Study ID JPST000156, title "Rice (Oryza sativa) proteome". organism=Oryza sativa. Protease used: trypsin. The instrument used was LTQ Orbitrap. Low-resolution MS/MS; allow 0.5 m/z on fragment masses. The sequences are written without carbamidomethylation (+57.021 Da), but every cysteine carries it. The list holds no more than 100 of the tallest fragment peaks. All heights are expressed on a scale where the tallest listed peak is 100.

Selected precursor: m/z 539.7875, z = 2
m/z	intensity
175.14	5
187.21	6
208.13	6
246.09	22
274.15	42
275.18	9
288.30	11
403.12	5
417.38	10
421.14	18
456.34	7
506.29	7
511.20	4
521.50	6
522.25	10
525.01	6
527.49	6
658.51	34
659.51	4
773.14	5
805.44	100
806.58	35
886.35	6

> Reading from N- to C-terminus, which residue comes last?
That is arginine (R).

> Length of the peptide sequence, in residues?
Residue count: 8.

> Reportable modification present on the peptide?
Modifications to report: none.

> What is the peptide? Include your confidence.
SWFLQELR
Confidence: secure, 99%

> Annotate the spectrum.
175.14 y1; 288.30 y2; 417.38 y3; 658.51 y5; 805.44 y6; 274.15 b2; 421.14 b3; 527.49 y4-H2O; 403.12 b3-H2O; 886.35 b7-H2O; 246.09 a2; 506.29 a4; 659.51 y5 13C; 806.58 y6 13C

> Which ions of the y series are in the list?
y1, y2, y3, y5 and y6.

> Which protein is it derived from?
Ribosomal protein S4 (rps4, Q2F8W8), residues 198 to 205.